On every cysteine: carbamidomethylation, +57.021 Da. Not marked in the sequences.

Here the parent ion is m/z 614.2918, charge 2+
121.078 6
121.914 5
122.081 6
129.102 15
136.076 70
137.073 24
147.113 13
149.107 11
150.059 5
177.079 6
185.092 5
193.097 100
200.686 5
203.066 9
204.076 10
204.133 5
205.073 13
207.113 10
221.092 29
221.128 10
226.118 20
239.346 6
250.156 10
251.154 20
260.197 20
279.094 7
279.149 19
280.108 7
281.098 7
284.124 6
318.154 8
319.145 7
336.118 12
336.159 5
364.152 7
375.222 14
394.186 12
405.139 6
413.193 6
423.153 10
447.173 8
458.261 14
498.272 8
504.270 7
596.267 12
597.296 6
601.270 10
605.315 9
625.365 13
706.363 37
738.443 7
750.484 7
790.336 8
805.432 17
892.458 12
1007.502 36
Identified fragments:
- 147.113: y1 +K
- 260.197: y2 +L
- 375.222: y3 +D
- 504.270: y4 +E
- 605.315: y5 +T
- 706.363: y6 +T
- 805.432: y7 +V
- 892.458: y8 +S
- 1007.502: y9 +D
- 221.092: b2 +GY
- 336.118: b3 +D
- 423.153: b4 +S
- 129.102: y1-18
- 405.139: b4-18
- 193.097: a2
- 203.066: internal DS
- 447.173: internal TTED
- 136.076: imm. Y
Potential peptides:
#1 GYDSVTTEDLK, probability 0.99
PTMs: none; Chemical formula: C52H82N12O22; Mass error: +1.9 ppm; Matched intensity: 55%; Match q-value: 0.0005; Cleavage: one end was not made by the enzyme; Residues the ladder does not order: G1-Y2

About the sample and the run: Taxon: Physcomitrium patens. Sample details: material: protonema; treatment: low light; mixed genotypes: wild type background (plastid roGFP2 sensor line) and gr1 knockout. Proteins were proteolysed with trypsin. MS2 spectra: HCD, acquired on Q Exactive.